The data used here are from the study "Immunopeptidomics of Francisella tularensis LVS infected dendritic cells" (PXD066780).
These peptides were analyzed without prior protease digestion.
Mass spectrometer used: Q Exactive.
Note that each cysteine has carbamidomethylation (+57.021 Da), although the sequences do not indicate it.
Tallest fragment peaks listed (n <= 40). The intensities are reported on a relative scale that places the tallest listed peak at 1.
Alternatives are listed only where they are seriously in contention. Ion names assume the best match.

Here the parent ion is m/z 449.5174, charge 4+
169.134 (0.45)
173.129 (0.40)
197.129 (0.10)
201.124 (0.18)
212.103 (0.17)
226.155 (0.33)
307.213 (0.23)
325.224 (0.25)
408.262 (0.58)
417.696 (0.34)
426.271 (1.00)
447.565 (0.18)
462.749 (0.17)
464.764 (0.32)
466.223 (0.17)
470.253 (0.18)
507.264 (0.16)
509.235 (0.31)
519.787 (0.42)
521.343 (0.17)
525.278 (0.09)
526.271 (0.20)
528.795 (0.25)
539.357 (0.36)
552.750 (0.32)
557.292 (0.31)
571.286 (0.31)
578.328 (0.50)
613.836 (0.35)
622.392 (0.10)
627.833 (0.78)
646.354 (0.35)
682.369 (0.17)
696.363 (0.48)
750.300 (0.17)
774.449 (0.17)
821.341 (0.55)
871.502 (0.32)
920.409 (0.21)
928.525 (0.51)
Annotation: 646.354 is y6, 774.449 is y7 +K, 871.502 is y8 +P, 928.525 is y9 +G, 464.764 is y9++, 528.795 is y10++ +Q, 578.328 is y11++ +V, 226.155 is b2 +KP, 325.224 is b3 +V, 426.271 is b4 +T, 539.357 is b5 +I, 519.787 is y10-H2O++, 307.213 is b3-H2O, 408.262 is b4-H2O, 521.343 is b5-H2O, 622.392 is b6-H2O, 169.134 is int PV-CO, 173.129 is int VT-CO, 197.129 is int PV, 201.124 is int VT
Sequences that fit:
1. KPVTITVQGPKSSRSLP: near certain, 99%
Modifications: none
Elemental formula: C79H139N23O24
Calculated mass: 1794.0363 Da
Error: +2.3 ppm
Bonds covered: 10 of 16
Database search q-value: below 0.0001
Precursor neutral mass: 1794.040 Da